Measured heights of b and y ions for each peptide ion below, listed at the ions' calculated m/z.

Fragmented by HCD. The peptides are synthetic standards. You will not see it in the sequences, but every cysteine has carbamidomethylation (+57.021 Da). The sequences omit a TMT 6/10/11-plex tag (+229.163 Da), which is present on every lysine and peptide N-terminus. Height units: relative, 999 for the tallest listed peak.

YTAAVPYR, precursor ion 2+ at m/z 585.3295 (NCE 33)
-----
175.119 <999> (y1)
735.424 <879> (b5)
636.355 <839> (b4)
393.234 <360> (b1)
777.425 <310> (y7)
435.235 <270> (y3)
565.318 <220> (b3)
494.281 <150> (b2)
676.378 <140> (y6)
995.540 <120> (b7)
605.341 <110> (y5)
534.303 <60> (y4)
338.182 <20> (y2)
832.477 <20> (b6)
-----

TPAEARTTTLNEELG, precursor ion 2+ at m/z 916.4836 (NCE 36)
-----
331.218 <999> (b1)
822.426 <619> (b13^2)
1501.749 <470> (y14)
757.904 <330> (b12^2)
628.350 <220> (b4)
1204.617 <190> (y11)
693.383 <140> (b11^2)
878.968 <130> (b14^2)
189.123 <80> (y2)
499.308 <60> (b3)
699.387 <60> (b5)
636.361 <50> (b10^2)
1404.697 <30> (y13)
579.819 <20> (b9^2)
1271.716 <20> (b10)
1333.659 <20> (y12)
1385.759 <20> (b11)
318.166 <10> (y3)
529.296 <10> (b8^2)
775.383 <10> (y7)
855.489 <10> (b6)
1133.580 <10> (y10)
1158.632 <10> (b9)
1514.801 <10> (b12)
1643.844 <10> (b13)
-----

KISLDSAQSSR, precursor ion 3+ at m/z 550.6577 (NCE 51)
-----
508.331 <999> (b5^2)
175.119 <889> (y1)
635.311 <619> (y6)
262.151 <400> (y2)
394.276 <260> (b3^2)
294.218 <240> (b1^2)
551.847 <200> (b6^2)
349.183 <120> (y3)
350.760 <120> (b2^2)
587.428 <110> (b1)
750.338 <110> (y7)
450.818 <90> (b4^2)
950.454 <90> (y9)
548.279 <80> (y5)
477.242 <70> (y4)
1015.655 <60> (b5)
1063.538 <60> (y10)
863.422 <40> (y8)
787.544 <30> (b3)
700.512 <20> (b2)
-----

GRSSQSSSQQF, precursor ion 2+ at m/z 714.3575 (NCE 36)
-----
631.818 <999> (b10^2)
567.789 <819> (b9^2)
1134.570 <529> (b9)
1006.511 <320> (b8)
503.759 <220> (b8^2)
919.479 <180> (b7)
166.086 <170> (y1)
294.145 <140> (y2)
460.243 <120> (b7^2)
745.415 <100> (b5)
832.447 <60> (b6)
-----

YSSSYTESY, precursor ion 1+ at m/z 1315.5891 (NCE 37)
-----
654.330 <999> (b4)
393.234 <779> (b1)
567.298 <679> (b3)
480.266 <659> (b2)
817.393 <490> (b5)
918.441 <310> (b6)
1047.483 <210> (b7)
269.113 <50> (y2)
1134.515 <50> (b8)
182.081 <30> (y1)
-----

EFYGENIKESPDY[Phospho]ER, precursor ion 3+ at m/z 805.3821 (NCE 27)
-----
784.922 <999> (b9^2)
934.478 <739> (b12^2)
828.438 <559> (b10^2)
547.191 <490> (y3)
720.400 <460> (b8^2)
846.303 <440> (y6)
175.119 <380> (y1)
1120.514 <370> (b14^2)
780.369 <300> (y10^2)
759.271 <200> (y5)
666.805 <180> (y8^2)
855.409 <160> (b5)
359.213 <150> (b1)
723.347 <120> (y9^2)
954.933 <120> (y13^2)
969.452 <120> (b6)
1028.467 <110> (y14^2)
873.401 <100> (y12^2)
506.281 <90> (b2)
669.345 <80> (b3)
-----

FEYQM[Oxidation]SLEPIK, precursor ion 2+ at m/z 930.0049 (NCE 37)
-----
586.413 <999> (y3)
376.276 <599> (y1)
506.281 <500> (b2)
797.403 <320> (b4)
669.345 <270> (b3)
377.239 <220> (b1)
715.455 <140> (y4)
915.571 <130> (y6)
828.539 <120> (y5)
489.360 <60> (y2)
1031.471 <40> (b6)
1273.597 <40> (b8)
944.439 <30> (b5)
1144.555 <20> (b7)
-----

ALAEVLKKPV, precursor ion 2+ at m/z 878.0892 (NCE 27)
-----
771.023 <999> (b8^2)
572.397 <80> (y3)
614.371 <80> (b4)
929.655 <80> (y4)
414.291 <70> (b2)
713.440 <60> (b5)
1042.739 <60> (y5)
301.207 <50> (b1)
826.524 <50> (b6)
1183.781 <50> (b7)
1270.850 <50> (y7)
485.328 <40> (b3)
727.989 <40> (y9^2)
1141.807 <40> (y6)
592.394 <30> (b7^2)
819.550 <30> (b9^2)
-----

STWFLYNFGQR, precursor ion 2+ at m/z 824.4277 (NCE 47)
-----
418.250 <999> (b2)
175.119 <979> (y1)
317.202 <929> (b1)
604.329 <749> (b3)
751.398 <649> (b4)
864.482 <190> (b5)
507.267 <170> (y4)
360.199 <160> (y3)
303.178 <110> (y2)
621.310 <80> (y5)
784.374 <70> (y6)
897.458 <50> (y7)
1044.526 <50> (y8)
1027.545 <30> (b6)
1141.588 <20> (b7)
1230.605 <10> (y9)
-----

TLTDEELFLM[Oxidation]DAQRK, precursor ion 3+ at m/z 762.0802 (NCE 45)
-----
660.377 <999> (b4)
918.462 <969> (b6)
376.276 <719> (y1)
331.218 <689> (b1)
789.419 <629> (b5)
366.240 <549> (y4^2)
444.302 <360> (b2)
731.473 <350> (y4)
1031.546 <280> (b7)
545.350 <230> (b3)
846.500 <90> (y5)
1178.614 <80> (b8)
423.753 <70> (y5^2)
330.721 <30> (y3^2)
532.377 <30> (y2)
266.692 <20> (y2^2)
1291.698 <10> (b9)
-----

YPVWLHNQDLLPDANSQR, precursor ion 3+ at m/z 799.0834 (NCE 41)
-----
575.290 <999> (y5)
393.234 <989> (b1)
589.355 <939> (b3)
775.434 <829> (b4)
787.369 <559> (y7)
888.518 <450> (b5)
175.119 <290> (y1)
490.286 <190> (b2)
691.856 <180> (b9^2)
1013.537 <160> (y9)
900.453 <130> (y8)
570.314 <120> (b7^2)
513.292 <110> (b6^2)
303.178 <80> (y2)
690.317 <80> (y6)
390.210 <70> (y3)
1128.564 <70> (y10)
504.252 <60> (y4)
634.343 <60> (b8^2)
1370.666 <50> (y12)
1025.577 <30> (b6)
394.188 <20> (y7^2)
1256.623 <20> (y11)
-----

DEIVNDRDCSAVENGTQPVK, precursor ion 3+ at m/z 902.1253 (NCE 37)
-----
572.397 <999> (y3)
376.276 <659> (y1)
345.197 <270> (b1)
474.240 <270> (b2)
593.799 <200> (b8^2)
915.462 <200> (b6)
866.904 <180> (b13^2)
895.457 <180> (y14^2)
587.324 <170> (b3)
752.849 <160> (b11^2)
858.525 <160> (y6)
686.392 <150> (b4)
952.436 <130> (b15^2)
1066.989 <130> (b17^2)
802.383 <120> (b12^2)
923.926 <100> (b14^2)
475.344 <90> (y2)
536.285 <90> (b7^2)
800.435 <80> (b5)
972.568 <70> (y7)
1002.960 <70> (b16^2)
673.814 <60> (b9^2)
717.330 <60> (b10^2)
1101.610 <60> (y8)
700.456 <50> (y4)
1180.589 <50> (y19^2)
1165.050 <40> (b19^2)
286.702 <30> (y3^2)
-----